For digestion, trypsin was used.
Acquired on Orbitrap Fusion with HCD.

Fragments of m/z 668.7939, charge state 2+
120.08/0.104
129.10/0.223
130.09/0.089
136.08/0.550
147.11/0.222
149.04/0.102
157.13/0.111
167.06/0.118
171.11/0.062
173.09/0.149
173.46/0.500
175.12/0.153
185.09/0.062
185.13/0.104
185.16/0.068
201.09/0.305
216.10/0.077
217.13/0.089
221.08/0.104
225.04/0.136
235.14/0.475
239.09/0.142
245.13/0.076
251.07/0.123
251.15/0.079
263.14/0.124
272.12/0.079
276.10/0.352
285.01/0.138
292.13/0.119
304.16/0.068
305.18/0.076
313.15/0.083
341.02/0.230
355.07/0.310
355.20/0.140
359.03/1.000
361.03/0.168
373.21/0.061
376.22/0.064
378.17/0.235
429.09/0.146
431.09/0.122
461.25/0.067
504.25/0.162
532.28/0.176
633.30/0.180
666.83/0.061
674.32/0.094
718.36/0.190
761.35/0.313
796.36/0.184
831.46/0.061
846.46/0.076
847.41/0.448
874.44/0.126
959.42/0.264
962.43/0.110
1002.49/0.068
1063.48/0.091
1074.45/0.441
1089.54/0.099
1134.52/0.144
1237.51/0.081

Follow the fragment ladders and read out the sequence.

Precursor (2+) at m/z 668.7939: neutral mass 1335.573 Da.

Beginning at water plus a proton (19.018), read the y ions from the C-terminus:
y1 175.12: +156.10 = R
y 504.25: +329.13 = an open gap
y 633.30: +129.05 = E
y 796.36: +163.06 = Y
y 959.42: +163.06 = Y
y 1074.45: +115.03 = D
y 1237.51: +163.06 = Y
Spacing between the final y ion and MH+: 99.07 = V

With a proton (1.007) as the starting point, the b ladder from the N-terminus reads:
b2 263.14: +262.13 = perhaps V + Y (order unknown)
b3 378.17: +115.03 = D

Sequence with mass gaps: VYDYYE<329.13>R.

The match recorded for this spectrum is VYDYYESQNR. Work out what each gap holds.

SQN weighs 329.134, for the gap of 329.13.
Total: 1335.573 Da calculated, 1335.573 Da from the precursor.

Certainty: very strong, 99%
Assignments: imm. Y = 136.08, a2 = 235.14, y8 = 1074.45, y7 = 959.42, b3 = 378.17, y6 = 796.36, y5 = 633.30, y4 = 504.25, y1 = 175.12, b2 = 263.14, y9 = 1237.51, b2-H2O = 245.13